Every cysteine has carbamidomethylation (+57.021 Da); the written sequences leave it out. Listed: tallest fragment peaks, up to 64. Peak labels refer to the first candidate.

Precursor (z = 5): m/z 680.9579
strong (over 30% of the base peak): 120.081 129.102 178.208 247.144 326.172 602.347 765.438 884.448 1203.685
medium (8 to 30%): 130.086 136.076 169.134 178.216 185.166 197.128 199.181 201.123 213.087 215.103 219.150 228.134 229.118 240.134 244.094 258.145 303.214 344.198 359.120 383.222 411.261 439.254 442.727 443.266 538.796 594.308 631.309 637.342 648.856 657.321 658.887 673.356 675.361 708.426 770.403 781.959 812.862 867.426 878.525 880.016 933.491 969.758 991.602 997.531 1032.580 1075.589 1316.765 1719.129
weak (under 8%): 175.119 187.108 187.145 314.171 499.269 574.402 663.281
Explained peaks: no ion series assigned
Candidates, best first: none found
Neutral mass: 3399.753 Da

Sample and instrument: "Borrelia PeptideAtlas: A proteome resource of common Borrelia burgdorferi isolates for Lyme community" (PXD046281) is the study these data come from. Source organism: Borreliella burgdorferi. Conditions of this sample: run type: fraction series; strain: B31-5A4; extract: total proteome, high pH reversed-phase fractionation; fraction: fraction 5.